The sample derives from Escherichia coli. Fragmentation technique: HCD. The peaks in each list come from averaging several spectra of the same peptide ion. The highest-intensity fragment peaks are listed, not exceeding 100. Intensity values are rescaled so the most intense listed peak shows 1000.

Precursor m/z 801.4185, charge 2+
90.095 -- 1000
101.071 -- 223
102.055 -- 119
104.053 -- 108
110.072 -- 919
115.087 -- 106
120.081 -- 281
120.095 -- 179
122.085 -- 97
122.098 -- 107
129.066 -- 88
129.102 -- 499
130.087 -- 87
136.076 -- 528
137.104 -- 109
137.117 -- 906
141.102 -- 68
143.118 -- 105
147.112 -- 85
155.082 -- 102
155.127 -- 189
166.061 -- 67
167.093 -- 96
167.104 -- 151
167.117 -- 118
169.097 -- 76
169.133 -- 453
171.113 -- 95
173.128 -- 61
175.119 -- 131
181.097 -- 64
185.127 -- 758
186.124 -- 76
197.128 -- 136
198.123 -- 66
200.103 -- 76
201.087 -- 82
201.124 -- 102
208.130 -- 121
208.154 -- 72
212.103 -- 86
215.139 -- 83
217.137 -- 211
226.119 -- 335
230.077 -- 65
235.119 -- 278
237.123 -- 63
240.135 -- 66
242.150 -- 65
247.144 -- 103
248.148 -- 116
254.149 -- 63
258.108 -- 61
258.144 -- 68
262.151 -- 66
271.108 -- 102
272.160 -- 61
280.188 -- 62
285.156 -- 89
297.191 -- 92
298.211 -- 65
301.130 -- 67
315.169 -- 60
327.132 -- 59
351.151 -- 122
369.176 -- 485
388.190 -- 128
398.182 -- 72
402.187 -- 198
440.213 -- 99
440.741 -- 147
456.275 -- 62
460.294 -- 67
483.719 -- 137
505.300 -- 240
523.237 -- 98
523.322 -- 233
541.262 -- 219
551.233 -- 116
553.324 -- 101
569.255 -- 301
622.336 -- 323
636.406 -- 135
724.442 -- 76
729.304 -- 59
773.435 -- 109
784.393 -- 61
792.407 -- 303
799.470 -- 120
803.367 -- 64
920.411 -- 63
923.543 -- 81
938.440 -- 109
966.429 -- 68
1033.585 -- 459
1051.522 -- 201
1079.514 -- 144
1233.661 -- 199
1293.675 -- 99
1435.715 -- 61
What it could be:
1) R(+10)SDAEPHYLPQLR(+10) | 0.99
Elemental formula: C57[13C]12H108N14[15N]8O21
Theoretical neutral mass: 1600.8225 Da
Explained intensity: 39%
Backbone bonds with an ion: 10 of 12
Residues whose order the peaks leave open: P6-H7, P10-Q11
Peak annotations: 101.07 = Imm-Q, 102.06 = Imm-E, 110.07 = Imm-H, 136.08 = Imm-Y, 167.12 = y1-H2O, 185.13 = y1, 237.12 = b2-NH3, 254.15 = b2, 298.21 = y2, 369.18 = b3, 398.18 = int. PHY, 402.19 = b7^2+, 440.21 = b4, 483.72 = b8^2+, 523.32 = y4, 541.26 = a5, 569.26 = b5, 636.41 = y5, 792.41 = prec-H2O^2+, 799.47 = y6, 803.37 = b7, 938.44 = a8, 966.43 = b8, 1033.59 = y8, 1051.52 = a9, 1079.51 = b9, 1233.66 = y10, 1435.72 = y12